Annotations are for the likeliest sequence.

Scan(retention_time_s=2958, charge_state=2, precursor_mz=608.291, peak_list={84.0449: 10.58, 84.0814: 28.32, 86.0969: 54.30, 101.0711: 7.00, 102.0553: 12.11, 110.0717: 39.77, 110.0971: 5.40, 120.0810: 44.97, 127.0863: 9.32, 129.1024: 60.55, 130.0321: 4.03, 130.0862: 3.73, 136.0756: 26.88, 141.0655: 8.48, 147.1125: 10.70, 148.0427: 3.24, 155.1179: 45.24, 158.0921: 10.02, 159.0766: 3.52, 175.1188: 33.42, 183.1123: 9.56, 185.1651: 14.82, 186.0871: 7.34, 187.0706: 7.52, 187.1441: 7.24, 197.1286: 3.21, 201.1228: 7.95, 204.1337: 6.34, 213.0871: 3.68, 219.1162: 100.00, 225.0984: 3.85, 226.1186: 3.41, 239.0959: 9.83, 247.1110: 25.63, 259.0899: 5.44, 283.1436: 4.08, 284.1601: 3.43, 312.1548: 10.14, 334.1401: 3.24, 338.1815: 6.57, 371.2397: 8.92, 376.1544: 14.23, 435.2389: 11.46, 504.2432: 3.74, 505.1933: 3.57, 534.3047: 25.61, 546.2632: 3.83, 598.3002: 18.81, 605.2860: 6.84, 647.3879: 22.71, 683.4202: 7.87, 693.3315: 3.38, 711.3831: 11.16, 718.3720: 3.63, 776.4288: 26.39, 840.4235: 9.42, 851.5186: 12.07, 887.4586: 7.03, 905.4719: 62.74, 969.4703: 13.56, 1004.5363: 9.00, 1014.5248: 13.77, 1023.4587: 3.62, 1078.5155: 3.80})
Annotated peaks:
Imm-E-H2O 84.04
Imm-L/I 86.10
Imm-E 102.06
Imm-Y 136.08
y1-NH3 158.09
y1 175.12
b2-CH4SO 183.11
a2 219.12
b2 247.11
b3-CH4SO 312.15
y3-CH4SO 371.24
b3 376.15
y3 435.24
b4 505.19
y4-CH4SO 534.30
y4 598.30
y5-CH4SO 647.39
y5 711.38
y6-CH4SO 776.43
y6 840.42
y7-CH4SO 905.47
y7 969.47
y8-CH4SO 1004.54
b8-H2O 1023.46
Best match: M(ox)VEEIYLM(ox)R, 0.99
Modifications: oxidation on M1 and oxidation on M8 | Elemental formula: C52H86N12O17S2 | Theoretical neutral mass: 1214.5675 Da | Explained intensity: 55% | Backbone bonds with an ion: 6 of 8 | From protein: Fibrinogen C-terminal domain-containing protein (DPMN_008971, A0A9D4RXT6) | Protein's organism: Dreissena polymorpha | Order not shown by the fragments: M1-V2, L7-M8

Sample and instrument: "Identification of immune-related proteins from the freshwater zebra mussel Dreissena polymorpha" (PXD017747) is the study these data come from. Sample origin: Dreissena polymorpha. Proteolysis: trypsin. Acquisition instrument: Q Exactive HF.